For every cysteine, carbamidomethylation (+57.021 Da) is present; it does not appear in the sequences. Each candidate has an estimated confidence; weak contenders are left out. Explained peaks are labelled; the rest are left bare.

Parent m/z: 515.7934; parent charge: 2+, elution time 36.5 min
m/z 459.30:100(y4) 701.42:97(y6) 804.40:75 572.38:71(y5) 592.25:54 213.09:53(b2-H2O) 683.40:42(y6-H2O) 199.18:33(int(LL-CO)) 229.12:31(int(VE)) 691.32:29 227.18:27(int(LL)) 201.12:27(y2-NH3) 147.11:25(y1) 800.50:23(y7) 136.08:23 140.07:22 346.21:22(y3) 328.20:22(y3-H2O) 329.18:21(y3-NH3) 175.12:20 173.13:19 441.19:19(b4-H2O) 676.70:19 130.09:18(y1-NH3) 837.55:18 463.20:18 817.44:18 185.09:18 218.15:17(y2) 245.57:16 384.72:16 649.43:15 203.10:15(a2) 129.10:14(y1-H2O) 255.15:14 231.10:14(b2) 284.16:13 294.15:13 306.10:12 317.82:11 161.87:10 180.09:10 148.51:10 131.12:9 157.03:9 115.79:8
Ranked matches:
- ETVELLQAK (confidence 99%)
Mods: none
Formula: C45H79N11O16
Calculated mass: 1029.5706 Da
Mass error: +1.6 ppm
Share of listed intensity explained: 58%
Source protein: Dynactin subunit 2 (DCTN2, Q13561)
Protein's organism: Homo sapiens
Precursor neutral mass: 1029.572 Da

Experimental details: The sample was prepared from Homo sapiens. Peptide fragmentation: HCD.